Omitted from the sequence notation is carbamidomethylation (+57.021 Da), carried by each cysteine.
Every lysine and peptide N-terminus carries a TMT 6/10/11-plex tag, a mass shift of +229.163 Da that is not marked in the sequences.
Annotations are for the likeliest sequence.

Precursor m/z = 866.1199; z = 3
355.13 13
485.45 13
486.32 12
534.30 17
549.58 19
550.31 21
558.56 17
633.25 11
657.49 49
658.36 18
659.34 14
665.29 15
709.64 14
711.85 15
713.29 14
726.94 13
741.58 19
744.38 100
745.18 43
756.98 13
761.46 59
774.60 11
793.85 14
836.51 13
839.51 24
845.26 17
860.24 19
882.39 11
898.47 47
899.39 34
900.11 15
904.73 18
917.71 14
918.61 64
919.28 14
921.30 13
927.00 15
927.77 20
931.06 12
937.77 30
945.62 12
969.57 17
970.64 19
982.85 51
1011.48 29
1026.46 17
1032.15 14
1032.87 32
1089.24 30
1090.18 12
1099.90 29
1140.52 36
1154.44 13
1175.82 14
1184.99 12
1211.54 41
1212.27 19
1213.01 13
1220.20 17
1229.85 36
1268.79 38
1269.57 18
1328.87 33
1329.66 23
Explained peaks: 534.30: y4; 633.25: y5; 761.46: y6; 898.47: y7; 1011.48: y8; 1268.79: y10; 927.00: y15^2+; 970.64: y16^2+; 558.56: b3; 657.49: b4; 744.38: b5; 969.57: b7; 1229.85: b9; 1328.87: b10; 665.29: b10^2+; 793.85: b12^2+; 918.61: b14^2+; 982.85: b15^2+; 1032.15: b16^2+; 1154.44: b18^2+; 1211.54: b19^2+; 1140.52: y9 or y19^2+; 860.24: parent-H2O^3+; 658.36: b4 13C; 745.18: b5 13C; 899.39: y7 13C
First choice: SLQVSPQEMVQEIHQVLMDR (high)
Mods: only the fixed ones
Molecular formula: C108[13C]4H187N30[15N]O35S2
Matched intensity: 57%
Backbone bonds with an ion: 13 of 19
Protein match: Clustered mitochondria protein homolog (CLUH, O75153)
Position in protein: 61-80
Measured neutral mass: 2595.338 Da
Order not fixed by the main ion series: S1-Q3, P6-Q7, E8-M9, Q11-E12, L17-M18

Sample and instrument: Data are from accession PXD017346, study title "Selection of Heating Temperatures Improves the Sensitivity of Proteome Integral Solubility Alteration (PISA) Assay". The material is from Homo sapiens. The sample: material: cell line lysate. Protease used: trypsin. Instrument and fragmentation method: Orbitrap Fusion, CID. Fragment masses are of low resolution, good to about 0.5 m/z.